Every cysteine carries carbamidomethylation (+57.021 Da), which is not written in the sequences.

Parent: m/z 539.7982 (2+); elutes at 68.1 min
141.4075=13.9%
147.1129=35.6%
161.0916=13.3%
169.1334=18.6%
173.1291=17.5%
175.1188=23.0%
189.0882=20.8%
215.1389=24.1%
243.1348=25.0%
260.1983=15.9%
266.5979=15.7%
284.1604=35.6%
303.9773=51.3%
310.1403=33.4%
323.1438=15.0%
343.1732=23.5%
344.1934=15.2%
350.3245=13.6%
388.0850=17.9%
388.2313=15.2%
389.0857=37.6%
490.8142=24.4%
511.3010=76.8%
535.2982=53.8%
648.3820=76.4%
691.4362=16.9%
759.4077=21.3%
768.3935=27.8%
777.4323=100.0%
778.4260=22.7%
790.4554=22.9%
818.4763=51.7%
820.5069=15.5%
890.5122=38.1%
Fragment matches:
175.12: y1
388.23: y3
535.30: y4
648.38: y5
777.43: y6
890.51: y7
189.09: b2
759.41: y6-H2O
284.16: b3-H2O
161.09: a2
Putative IDs:
#1 STIELFVNR, confident
Chemical formula: C48H79N13O15 | Calculated mass: 1077.5819 Da | Mass error: -0.0 ppm | Matched intensity: 39% | Bond coverage: 6 of 8 | From protein: Transmembrane 9 superfamily member (tm9sf2, Q7ZUF5) | Protein's organism: Danio rerio

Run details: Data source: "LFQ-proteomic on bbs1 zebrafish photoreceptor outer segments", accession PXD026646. This sample is of Danio rerio origin. The proteins were cleaved with trypsin. Instrument: Q Exactive HF; fragmentation: HCD.